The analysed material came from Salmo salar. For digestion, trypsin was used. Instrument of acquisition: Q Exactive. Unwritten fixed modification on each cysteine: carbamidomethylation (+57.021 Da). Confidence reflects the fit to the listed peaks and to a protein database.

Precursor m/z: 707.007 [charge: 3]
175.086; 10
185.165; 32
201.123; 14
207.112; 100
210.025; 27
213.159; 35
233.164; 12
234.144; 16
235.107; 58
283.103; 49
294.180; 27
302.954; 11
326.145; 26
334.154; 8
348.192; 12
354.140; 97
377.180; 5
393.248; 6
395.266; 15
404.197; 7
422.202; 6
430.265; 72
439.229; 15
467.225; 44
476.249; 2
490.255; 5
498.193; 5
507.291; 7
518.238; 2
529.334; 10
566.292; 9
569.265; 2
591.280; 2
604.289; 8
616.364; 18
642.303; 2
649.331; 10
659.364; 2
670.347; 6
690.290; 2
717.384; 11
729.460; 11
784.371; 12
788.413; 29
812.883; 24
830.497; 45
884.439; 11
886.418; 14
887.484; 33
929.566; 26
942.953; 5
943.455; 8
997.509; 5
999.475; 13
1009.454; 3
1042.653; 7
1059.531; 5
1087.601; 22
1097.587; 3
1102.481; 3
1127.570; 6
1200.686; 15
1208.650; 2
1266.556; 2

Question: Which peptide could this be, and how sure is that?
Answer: SFLFGPNNDKN[Deamidated]DVYNVFK
How sure: confident, 98%

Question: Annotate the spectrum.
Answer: {"207.11": "a2", "235.11": "b2", "294.18": "y2", "326.15": "internal-PNN", "348.19": "b3", "377.18": "internal-VYN", "393.25": "y3", "476.25": "internal-VYNV", "507.29": "y4", "569.27": "internal-PNNDK", "591.28": "y15(3+)", "649.33": "b6", "670.35": "y5", "784.37": "y13(2+)", "812.88": "y14(2+)", "884.44": "y7", "886.42": "y15(2+)", "942.95": "y16(2+)", "943.46": "y16(2+) isotope", "999.48": "y8", "1127.57": "y9"}